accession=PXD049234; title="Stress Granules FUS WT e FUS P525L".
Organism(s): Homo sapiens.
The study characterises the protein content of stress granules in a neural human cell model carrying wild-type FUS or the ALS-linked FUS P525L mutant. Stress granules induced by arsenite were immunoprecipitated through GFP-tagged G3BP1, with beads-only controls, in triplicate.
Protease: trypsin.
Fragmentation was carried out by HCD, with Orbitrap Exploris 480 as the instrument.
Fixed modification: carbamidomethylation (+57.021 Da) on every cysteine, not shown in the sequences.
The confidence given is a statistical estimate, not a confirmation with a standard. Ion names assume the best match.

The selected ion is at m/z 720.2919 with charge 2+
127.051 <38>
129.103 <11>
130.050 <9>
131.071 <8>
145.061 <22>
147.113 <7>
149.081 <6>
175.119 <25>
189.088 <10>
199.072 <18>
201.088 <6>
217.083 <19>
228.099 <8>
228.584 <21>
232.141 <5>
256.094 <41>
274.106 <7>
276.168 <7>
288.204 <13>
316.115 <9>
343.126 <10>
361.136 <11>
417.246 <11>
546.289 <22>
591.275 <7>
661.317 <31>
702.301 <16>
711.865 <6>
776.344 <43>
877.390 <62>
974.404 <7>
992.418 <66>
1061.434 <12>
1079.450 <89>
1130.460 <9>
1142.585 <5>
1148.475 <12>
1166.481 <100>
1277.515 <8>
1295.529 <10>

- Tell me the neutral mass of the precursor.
  Taking the proton mass 1.00728 off the m/z and then multiplying by 2 gives 1438.569 Da.

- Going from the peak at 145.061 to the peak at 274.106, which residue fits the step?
  The observed gap, 129.045, agrees with the residue mass of glutamate (E), 129.043.

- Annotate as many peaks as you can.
  175.119 (y1+ +R), 288.204 (y2+ +L), 417.246 (y3+ +E), 546.289 (y4+ +E), 661.317 (y5+ +D), 776.344 (y6+ +D), 877.390 (y7+ +T), 992.418 (y8+ +D), 1079.450 (y9+ +S), 1166.481 (y10+ +S), 1295.529 (y11+ +E), 145.061 (b2+ +GS), 274.106 (b3+ +E), 361.136 (b4+ +S), 974.404 (y8-H2O+), 1061.434 (y9-H2O+), 1148.475 (y10-H2O+), 1277.515 (y11-H2O+), 127.051 (b2-H2O+), 256.094 (b3-H2O+), 343.126 (b4-H2O+), 189.088 (internal-SE-CO), 199.072 (internal-SE-H2O), 217.083 (internal-SE)

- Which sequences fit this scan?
  GSESSDTDDEELR
Confidence: near certain, 99%
Alternatives: none close